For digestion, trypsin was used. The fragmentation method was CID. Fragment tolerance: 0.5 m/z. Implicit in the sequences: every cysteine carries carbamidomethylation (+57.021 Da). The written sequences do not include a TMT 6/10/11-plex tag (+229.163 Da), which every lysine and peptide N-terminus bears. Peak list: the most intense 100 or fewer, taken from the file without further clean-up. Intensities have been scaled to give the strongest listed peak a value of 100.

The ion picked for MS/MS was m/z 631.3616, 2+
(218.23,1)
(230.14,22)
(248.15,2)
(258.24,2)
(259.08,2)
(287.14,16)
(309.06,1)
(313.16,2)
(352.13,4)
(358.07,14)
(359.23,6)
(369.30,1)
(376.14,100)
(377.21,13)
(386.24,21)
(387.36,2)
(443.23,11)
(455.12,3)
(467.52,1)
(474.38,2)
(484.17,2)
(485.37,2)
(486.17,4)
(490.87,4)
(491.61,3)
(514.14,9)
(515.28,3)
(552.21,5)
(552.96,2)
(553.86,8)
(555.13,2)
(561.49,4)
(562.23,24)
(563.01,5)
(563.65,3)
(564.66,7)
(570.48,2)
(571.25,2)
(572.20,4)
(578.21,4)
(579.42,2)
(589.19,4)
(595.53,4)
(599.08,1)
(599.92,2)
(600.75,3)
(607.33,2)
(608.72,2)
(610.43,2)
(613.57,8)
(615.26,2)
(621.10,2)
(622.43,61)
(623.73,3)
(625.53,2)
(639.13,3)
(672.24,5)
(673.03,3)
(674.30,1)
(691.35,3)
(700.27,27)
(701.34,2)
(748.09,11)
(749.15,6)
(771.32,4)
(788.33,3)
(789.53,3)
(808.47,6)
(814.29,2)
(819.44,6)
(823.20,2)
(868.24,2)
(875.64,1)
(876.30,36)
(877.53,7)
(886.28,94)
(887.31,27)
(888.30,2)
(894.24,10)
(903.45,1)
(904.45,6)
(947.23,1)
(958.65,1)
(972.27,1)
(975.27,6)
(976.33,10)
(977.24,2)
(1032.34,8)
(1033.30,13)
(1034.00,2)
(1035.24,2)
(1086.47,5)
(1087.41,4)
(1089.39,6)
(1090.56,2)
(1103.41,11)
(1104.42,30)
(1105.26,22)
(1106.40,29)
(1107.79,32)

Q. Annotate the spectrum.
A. y1 +K = 376.14 | y3 +AD = 562.23 | y4 +E = 691.35 | y5 +G = 748.09 | y6 +A = 819.44 | y7 +G = 876.30 | b1 +G = 287.14 | b2 +V = 386.24 | b3 +G = 443.23 | b4 +A = 514.14 | b6 +GE = 700.27 | b7 +A = 771.32 | b8 +D = 886.28 | a2 or y1-H2O = 358.07 | precursor-H2O(2+) = 622.43 | y1 M+1 = 377.21 | b2 M+1 = 387.36 | b4 M+1 = 515.28 | b6 M+1 = 701.34 | y5 M+1 = 749.15 | b8 M+1 = 887.31

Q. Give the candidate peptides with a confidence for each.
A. GVGAGEADK - very strong

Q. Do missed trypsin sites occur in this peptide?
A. Missed cleavages: none.

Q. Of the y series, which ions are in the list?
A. y1, y3, y4, y5, y6 and y7.